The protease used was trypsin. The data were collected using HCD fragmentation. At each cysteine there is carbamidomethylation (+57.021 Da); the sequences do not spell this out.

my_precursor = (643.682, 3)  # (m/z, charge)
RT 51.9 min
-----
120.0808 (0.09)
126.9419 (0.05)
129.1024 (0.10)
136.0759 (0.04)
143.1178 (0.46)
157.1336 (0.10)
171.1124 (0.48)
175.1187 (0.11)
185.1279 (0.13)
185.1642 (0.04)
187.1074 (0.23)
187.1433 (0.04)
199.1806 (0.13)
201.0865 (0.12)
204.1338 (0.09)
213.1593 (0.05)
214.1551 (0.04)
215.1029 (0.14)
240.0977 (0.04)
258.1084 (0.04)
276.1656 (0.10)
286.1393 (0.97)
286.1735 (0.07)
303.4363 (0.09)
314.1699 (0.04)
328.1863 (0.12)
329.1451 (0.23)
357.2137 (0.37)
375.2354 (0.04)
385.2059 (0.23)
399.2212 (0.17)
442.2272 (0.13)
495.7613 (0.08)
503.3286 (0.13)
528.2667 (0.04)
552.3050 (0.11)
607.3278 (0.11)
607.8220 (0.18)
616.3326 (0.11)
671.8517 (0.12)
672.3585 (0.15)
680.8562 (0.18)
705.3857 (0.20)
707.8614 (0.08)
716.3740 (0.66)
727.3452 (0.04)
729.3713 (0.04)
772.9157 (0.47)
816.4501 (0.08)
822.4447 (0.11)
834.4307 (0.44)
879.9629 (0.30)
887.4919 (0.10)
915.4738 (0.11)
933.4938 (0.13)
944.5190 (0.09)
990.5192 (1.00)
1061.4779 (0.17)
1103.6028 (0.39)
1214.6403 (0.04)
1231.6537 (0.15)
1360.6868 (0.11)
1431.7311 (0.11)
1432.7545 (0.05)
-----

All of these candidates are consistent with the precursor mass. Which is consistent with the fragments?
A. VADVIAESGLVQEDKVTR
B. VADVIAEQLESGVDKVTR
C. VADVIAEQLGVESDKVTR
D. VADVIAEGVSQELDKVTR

C

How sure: secure
Fragment assignments: 175.1187 y1, 276.1656 y2, 375.2354 y3, 503.3286 y4, 705.3857 y6, 834.4307 y7, 933.4938 y8, 990.5192 y9, 495.7613 y9++, 1103.6028 y10, 552.3050 y10++, 1231.6537 y11, 616.3326 y11++, 680.8562 y12++, 1431.7311 y13, 716.3740 y13++, 772.9157 y14++, 822.4447 y15++, 879.9629 y16++, 915.4738 y17++, 171.1124 b2, 286.1393 b3, 385.2059 b4, 1214.6403 y11-NH3, 607.3278 y11-H2O++, 607.8220 y11-NH3++, 671.8517 y12-H2O++, 707.8614 y13-NH3++, 143.1178 a2, 357.2137 a4, 157.1336 internal IA-CO, 185.1279 internal IA, 185.1642 internal VI-CO, 187.1074 internal DV-CO, 201.0865 internal AE, 213.1593 internal VI, 215.1029 internal DV, 240.0977 internal EQ-H2O, 258.1084 internal EQ, 314.1699 internal IAE, 328.1863 internal DVI, 329.1451 internal AEQ, 399.2212 internal ADVI, 442.2272 internal IAEQ, 672.3585 y12-H2O++ isotope